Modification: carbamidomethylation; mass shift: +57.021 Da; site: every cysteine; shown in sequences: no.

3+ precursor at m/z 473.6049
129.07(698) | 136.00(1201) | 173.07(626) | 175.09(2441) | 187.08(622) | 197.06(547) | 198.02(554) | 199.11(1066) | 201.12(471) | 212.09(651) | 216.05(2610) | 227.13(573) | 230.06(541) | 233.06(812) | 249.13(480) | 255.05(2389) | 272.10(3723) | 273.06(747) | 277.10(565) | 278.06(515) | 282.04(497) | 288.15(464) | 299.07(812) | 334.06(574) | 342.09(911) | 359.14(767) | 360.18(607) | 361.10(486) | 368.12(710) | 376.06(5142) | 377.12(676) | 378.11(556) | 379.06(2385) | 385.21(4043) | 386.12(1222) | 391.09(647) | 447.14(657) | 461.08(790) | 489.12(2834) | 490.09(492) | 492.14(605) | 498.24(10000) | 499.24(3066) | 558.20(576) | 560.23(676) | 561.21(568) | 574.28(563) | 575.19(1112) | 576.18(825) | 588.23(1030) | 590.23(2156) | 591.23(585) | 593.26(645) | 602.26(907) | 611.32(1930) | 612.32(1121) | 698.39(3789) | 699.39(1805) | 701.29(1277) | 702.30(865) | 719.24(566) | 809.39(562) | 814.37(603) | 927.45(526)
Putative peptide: TNYLTQSLLLPR 99%
Modified residues: none
Cleavages seen: 9 of 11
Protein match: Photosystem II protein PsbQ (Tery_1794, Q114M1)
Taxon: Trichodesmium erythraeum
Stretches of unproven order: T1-N2, T5-Q6
Annotated peaks:
136.00	imm. Y
175.09	y1
198.02	b2-H2O
199.11	b2-NH3
216.05	b2
255.05	y2-NH3
272.10	y2
368.12	y3-NH3
379.06	b3
385.21	y3
386.12	y3 M+1
492.14	b4
498.24	y4
499.24	y4 M+1
574.28	b10++
575.19	b5-H2O
602.26	y10++
611.32	y5
698.39	y6
699.39	y6 M+1
809.39	y7-NH3
927.45	y8

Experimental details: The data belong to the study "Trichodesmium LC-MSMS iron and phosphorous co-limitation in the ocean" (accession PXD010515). The sample originates from Trichodesmium erythraeum IMS101. Recorded for this sample: strain: IMS101. enzyme=trypsin. These spectra were measured on Orbitrap Fusion. Fragment m/z values are accurate only to about 0.5.